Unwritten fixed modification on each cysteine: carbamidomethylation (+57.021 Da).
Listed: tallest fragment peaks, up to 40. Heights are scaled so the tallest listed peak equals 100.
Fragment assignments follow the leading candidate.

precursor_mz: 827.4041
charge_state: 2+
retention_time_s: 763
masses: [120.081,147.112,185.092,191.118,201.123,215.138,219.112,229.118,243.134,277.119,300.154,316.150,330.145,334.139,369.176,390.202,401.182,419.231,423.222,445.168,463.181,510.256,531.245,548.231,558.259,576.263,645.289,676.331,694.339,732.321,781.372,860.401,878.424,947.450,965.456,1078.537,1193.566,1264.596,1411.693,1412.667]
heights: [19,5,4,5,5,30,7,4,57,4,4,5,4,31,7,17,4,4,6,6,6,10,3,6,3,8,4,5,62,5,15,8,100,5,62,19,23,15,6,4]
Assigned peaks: 147.112 -> y1, 423.222 -> y3, 510.256 -> y4, 694.339 -> y6, 781.372 -> y7, 878.424 -> y8, 965.456 -> y9, 1078.537 -> y10, 1193.566 -> y11, 1264.596 -> y12, 243.134 -> b2, 390.202 -> b3, 576.263 -> b5, 676.331 -> y6-H2O, 947.450 -> y9-H2O, 558.259 -> b5-H2O, 215.138 -> a2, 185.092 -> int(SP), 191.118 -> int(FA-CO), 201.123 -> int(LS), 219.112 -> int(FA), 229.118 -> int(DL), 277.119 -> int(EF), 300.154 -> int(ADL), 316.150 -> int(DLS), 334.139 -> int(FAD), 369.176 -> int(SPSP), 463.181 -> int(EFAD), 548.231 -> int(PSSFE), 120.081 -> imm. F
Best match: IEFADLSPSPSSFEK
Estimated confidence: firm, 99%
Formula: C75H112N16O26
Bond coverage: 11 of 14
Measured neutral mass: 1652.794 Da
Order taken from the database: I1-E2, P10-S11, F13-E14

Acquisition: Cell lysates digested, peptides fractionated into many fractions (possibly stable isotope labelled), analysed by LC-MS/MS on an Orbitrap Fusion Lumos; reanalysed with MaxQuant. Sample details: material: cells. The peptides result from digestion with trypsin. Tandem mass spectra were obtained on Orbitrap Fusion Lumos.